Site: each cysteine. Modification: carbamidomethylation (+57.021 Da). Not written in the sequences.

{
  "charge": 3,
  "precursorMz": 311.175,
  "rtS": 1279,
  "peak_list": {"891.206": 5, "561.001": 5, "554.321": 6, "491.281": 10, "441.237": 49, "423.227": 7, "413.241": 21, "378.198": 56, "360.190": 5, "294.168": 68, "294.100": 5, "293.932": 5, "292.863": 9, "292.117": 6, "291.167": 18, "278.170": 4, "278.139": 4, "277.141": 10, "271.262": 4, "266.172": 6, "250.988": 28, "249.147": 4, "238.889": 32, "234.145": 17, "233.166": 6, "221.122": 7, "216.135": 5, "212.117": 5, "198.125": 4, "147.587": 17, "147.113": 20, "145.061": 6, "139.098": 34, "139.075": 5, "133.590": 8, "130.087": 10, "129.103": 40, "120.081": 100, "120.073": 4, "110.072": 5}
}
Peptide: RHFLSGSK 0.99
Elemental formula: C41H66N14O11
Share of listed intensity explained: 75%
Backbone bonds with an ion: 6 of 7
Species: Homo sapiens
Order not fixed by the main ion series: R1-H2
Explained peaks: 147.11 = y1, 234.15 = y2, 291.17 = y3, 378.20 = y4, 491.28 = y5, 294.17 = b2, 147.59 = b2^2, 441.24 = b3, 221.12 = b3^2, 554.32 = b4, 129.10 = y1-H2O, 130.09 = y1-NH3, 216.14 = y2-H2O, 360.19 = y4-H2O, 277.14 = b2-NH3, 139.08 = b2-NH3^2, 423.23 = b3-H2O, 212.12 = b3-H2O^2, 266.17 = a2, 413.24 = a3, 145.06 = internal SG, 110.07 = immonium H, 120.08 = immonium F

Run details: Source organism: Homo sapiens. Protein cleavage by trypsin. Fragmented using HCD.